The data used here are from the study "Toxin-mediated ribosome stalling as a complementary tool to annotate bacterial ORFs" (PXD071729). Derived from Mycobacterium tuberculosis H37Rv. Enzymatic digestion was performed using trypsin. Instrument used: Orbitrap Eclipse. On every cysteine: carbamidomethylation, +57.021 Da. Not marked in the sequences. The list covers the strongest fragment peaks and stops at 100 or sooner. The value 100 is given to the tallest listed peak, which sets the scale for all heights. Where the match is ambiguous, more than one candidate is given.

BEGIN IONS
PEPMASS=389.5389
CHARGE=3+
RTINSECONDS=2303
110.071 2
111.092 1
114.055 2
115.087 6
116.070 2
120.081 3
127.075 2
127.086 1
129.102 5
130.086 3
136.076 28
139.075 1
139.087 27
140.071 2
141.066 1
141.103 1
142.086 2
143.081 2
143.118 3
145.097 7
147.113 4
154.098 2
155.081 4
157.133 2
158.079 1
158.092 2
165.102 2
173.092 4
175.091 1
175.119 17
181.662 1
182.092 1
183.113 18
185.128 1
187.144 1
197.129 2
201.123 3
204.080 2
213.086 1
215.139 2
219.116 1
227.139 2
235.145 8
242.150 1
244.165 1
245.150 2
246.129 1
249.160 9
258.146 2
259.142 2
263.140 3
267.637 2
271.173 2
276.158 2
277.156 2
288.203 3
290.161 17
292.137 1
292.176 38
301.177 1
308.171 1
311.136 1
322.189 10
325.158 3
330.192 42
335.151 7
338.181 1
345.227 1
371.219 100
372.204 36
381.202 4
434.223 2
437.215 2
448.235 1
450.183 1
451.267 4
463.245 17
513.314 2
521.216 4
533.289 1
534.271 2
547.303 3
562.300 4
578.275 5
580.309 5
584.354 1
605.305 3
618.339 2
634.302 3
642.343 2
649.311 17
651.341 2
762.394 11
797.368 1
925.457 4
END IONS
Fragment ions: 136.076 immonium Y, 463.245 y3+, 649.311 y5+, 762.394 y6+, 115.087 a2+, 578.275 y4+, 129.102 y1-H2O+, 925.457 y7+, 147.113 y1+, 130.086 y1-NH3+, 325.158 y5++, 143.081 b2+, 242.150 b3+
Leading candidate: AAVYLADCRK
How sure: 99%
Modified residues: only the fixed ones
Intensity explained: 18%
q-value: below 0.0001
From protein: DNA polymerase III subunit alpha (dnaE1, P9WNT7)
Position in protein: 824-833
Species: Mycobacterium tuberculosis
Precursor neutral mass: 1165.595 Da
Order not fixed by the main ion series: C8-R9